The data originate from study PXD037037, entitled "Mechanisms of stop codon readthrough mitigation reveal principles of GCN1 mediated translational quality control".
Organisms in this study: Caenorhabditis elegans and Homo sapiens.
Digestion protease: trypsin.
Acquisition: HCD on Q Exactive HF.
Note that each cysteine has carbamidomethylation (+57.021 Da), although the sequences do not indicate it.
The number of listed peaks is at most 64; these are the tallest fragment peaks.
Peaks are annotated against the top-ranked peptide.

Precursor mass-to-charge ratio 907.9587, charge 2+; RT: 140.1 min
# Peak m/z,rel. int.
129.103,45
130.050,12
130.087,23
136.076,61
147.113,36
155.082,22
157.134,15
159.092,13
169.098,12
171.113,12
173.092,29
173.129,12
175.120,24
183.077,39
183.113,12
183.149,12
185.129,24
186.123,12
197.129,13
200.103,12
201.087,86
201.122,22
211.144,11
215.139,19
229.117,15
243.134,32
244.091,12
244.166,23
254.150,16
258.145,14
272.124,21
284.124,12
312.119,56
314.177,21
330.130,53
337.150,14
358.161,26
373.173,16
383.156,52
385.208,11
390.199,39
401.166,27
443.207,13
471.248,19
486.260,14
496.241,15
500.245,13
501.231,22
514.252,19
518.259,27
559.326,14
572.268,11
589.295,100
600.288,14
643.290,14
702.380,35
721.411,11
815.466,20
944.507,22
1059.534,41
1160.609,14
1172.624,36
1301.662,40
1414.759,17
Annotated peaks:
- y5, 589.295
- b2, 201.087
- b3-H2O, 312.119
- b3, 330.130
- b4-H2O, 383.156
- y1-H2O, 129.103
- y9, 1059.534
- y11, 1301.662
- b2-H2O, 183.077
- y3, 390.199
- y10, 1172.624
- y1, 147.113
- y6, 702.380
- LE internal, 243.134
- a2, 173.092
- y4, 518.259
- b4, 401.166
- ELD internal, 358.161
- AL internal, 185.129
- y1-NH3, 130.087
- y8, 944.507
- LD-CO internal, 201.122
- y4-NH3, 501.231
- AEA internal, 272.124
- y7, 815.466
- LE-CO internal, 215.139
- b5, 514.252
- LELD internal, 471.248
- y3-NH3, 373.173
- LD internal, 229.117
- AL-CO internal, 157.134
- b5-H2O, 496.241
- b6, 643.290
- y2-H2O, 258.145
- a5, 486.260
- y4-H2O, 500.245
- AQ internal, 200.103
- NE internal, 244.091
- y5-NH3, 572.268
- AEAL internal, 385.208
Best match: EAEALELDELIAQNEK
Reliability: 0.99
Formula: C77H127N19O31 | Calculated mass: 1813.8945 Da | Explained intensity: 75% | Backbone bonds with an ion: 13 of 15 | From protein: Small ribosomal subunit protein mS26 (mrps-26, Q95QS3) | Order not fixed by the main ion series: E1-A2, N14-E15